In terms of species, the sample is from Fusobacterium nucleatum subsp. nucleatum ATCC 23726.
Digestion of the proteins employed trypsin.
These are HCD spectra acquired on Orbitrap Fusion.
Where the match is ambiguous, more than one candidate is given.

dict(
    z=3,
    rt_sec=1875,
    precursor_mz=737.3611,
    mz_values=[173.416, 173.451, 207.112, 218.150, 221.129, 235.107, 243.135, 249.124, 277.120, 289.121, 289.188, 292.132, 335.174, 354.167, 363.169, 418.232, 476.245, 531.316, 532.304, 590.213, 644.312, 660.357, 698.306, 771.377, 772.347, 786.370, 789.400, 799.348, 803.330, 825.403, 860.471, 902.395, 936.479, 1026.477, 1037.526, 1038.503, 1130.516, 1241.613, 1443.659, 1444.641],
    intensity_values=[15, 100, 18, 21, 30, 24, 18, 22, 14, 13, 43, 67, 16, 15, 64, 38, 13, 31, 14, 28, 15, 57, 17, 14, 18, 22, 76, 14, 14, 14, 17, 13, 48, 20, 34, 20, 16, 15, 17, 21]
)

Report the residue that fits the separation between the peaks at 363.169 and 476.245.
The spacing comes out at 113.076. That corresponds to leucine or isoleucine (L/I), residue mass 113.084.

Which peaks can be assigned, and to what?
789.400 is y7; 292.132 is b3; 363.169 is b4; 660.357 is y6; 936.479 is y8; 289.188 is y3; 418.232 is y4; 1037.526 is y9; 531.316 is y5; 221.129 is FT-CO internal; 235.107 is AY internal; 249.124 is FT internal; 786.370 is y14 2+; 218.150 is y2; 1026.477 is b10; 207.112 is AY-CO internal; 243.135 is EL internal; 1443.659 is y13; 335.174 is a4; 1241.613 is y11; 771.377 is y7-H2O; 277.120 is FE internal; 476.245 is b5

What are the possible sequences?
GAYAIYKDSGFTFEELEAAK
Confidence: 99%
Alternative assignments: none

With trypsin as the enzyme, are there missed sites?
1 missed: after K7.

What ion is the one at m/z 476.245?
That's b5 at m/z 476.245, in other words the first 5 residues (GAYAI), charge 1+.

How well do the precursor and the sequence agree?
Calc. m/z 737.3599, error +1.6 ppm.